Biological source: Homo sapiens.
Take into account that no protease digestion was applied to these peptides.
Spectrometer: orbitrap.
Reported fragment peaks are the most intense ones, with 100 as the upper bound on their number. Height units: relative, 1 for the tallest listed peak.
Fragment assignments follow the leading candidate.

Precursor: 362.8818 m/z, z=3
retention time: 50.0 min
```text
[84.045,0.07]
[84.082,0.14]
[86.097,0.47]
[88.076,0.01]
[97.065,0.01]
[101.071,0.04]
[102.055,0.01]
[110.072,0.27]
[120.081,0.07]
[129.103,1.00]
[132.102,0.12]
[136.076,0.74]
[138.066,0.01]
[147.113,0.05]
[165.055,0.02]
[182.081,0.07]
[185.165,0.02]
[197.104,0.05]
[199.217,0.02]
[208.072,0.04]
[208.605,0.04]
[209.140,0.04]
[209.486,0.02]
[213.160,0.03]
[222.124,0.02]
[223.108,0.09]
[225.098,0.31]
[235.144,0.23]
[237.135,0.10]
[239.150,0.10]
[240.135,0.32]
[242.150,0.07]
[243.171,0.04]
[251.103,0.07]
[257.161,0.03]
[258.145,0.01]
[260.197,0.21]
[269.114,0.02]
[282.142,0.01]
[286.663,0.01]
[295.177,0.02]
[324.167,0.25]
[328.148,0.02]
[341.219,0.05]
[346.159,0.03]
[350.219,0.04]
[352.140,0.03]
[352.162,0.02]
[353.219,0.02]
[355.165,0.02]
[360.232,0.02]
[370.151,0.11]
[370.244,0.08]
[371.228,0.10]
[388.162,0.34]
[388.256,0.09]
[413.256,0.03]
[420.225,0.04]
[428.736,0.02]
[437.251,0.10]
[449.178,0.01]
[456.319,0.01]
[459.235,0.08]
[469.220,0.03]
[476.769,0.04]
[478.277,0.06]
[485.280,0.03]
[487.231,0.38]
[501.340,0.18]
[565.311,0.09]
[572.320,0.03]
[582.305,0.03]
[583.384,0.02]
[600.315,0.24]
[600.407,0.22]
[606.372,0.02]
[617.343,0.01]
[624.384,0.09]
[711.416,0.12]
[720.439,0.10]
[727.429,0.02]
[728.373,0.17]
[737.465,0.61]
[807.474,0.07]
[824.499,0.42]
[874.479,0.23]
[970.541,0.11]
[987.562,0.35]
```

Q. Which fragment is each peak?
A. 132.102 [y(1)], 260.197 [y(2)], 388.256 [y(3)], 501.340 [y(4)], 600.407 [y(5)], 737.465 [y(6)], 824.499 [y(7)], 987.562 [y(8)], 487.231 [b(4)], 478.277 [b(8)²⁺], 243.171 [y(2)-NH3], 370.244 [y(3)-H2O], 371.228 [y(3)-NH3], 583.384 [y(5)-NH3], 720.439 [y(6)-NH3], 807.474 [y(7)-NH3], 970.541 [y(8)-NH3], 485.280 [y(8)-H2O²⁺], 469.220 [b(4)-H2O], 235.144 [a(2)], 459.235 [a(4)], 185.165 [int(VI-CO)], 197.104 [int(SH-CO)], 209.140 [int(HV-CO)], 213.160 [int(VI)], 223.108 [int(YS-CO)], 225.098 [int(SH)], 237.135 [int(HV)], 242.150 [int(IQ)], 251.103 [int(YS)], 257.161 [int(QK)], 324.167 [int(SHV)], 341.219 [int(VIQ)], 350.219 [int(HVI)], 370.151 [int(YSH-H2O)], 388.162 [int(YSH)], 437.251 [int(SHVI)], 84.045 [imm Q-NH3], 84.082 [imm K-NH3], 86.097 [imm L/I], 101.071 [imm Q], 110.072 [imm H], 136.076 [imm Y]

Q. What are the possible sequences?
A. VYSHVIQKL
Certainty: 99%

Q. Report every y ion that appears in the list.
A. y1, y2, y3, y4, y5, y6, y7 and y8.

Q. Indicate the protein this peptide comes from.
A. L-serine dehydratase/L-threonine deaminase (SDS, P20132), residues 277 to 285.

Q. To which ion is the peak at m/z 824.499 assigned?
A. m/z 824.499 corresponds to y(7), i.e. the last 7 residues (SHVIQKL), charge 1+.

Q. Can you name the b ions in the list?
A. b4 and b8.